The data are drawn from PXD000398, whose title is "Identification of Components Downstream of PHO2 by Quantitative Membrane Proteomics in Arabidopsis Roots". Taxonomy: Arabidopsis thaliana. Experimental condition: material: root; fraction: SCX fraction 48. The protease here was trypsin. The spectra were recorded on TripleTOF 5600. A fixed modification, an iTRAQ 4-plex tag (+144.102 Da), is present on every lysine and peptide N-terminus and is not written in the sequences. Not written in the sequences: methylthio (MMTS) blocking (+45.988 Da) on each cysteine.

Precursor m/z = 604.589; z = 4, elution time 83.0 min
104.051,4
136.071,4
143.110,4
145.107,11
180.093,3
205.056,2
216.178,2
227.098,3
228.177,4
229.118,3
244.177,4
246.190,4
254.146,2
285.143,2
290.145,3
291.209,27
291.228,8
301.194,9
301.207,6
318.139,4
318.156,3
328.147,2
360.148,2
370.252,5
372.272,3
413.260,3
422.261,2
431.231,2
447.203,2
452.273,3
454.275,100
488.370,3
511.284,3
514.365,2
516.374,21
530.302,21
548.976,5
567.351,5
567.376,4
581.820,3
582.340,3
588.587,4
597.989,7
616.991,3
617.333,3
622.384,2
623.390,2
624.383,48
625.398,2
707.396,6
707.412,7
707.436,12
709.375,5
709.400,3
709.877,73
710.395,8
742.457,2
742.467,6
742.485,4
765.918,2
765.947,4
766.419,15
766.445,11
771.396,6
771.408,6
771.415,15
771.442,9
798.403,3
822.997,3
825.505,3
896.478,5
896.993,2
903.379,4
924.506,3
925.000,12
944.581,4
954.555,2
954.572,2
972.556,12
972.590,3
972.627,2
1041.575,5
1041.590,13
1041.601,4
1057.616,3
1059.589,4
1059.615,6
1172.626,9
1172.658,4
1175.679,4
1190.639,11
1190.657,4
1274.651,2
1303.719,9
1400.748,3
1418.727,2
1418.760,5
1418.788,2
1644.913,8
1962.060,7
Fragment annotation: {"291.209": "y_1", "454.275": "y_2", "624.383": "y_4", "771.415": "y_5", "244.177": "b_1", "516.374": "b_2", "742.467": "b_4", "422.261": "b_5²⁺", "972.556": "b_6", "1059.589": "b_7", "530.302": "b_7²⁺", "1190.639": "b_8", "1303.719": "b_9", "1418.760": "b_10", "709.877": "b_10²⁺", "766.419": "b_11²⁺", "1644.913": "b_12", "896.478": "b_13²⁺", "925.000": "b_14²⁺", "1962.060": "b_15", "825.505": "b_5-H2O", "413.260": "b_5-H2O²⁺", "954.555": "b_6-H2O", "1041.575": "b_7-H2O", "1172.626": "b_8-H2O", "1400.748": "b_10-H2O", "588.587": "precursor-CH4SO⁴⁺", "229.118": "int. ID", "328.147": "int. PET", "431.231": "int. LLM(ox)G", "104.051": "imm. M"}
Proposed sequence: VKPETESMIDLLM(ox)GIYK (very high)
Modified residues: oxidation on M13 | Theoretical neutral mass: 2414.3166 Da | Share of listed intensity explained: 60% | Bond coverage: 15 of 16 | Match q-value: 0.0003 | Precursor neutral mass: 2414.327 Da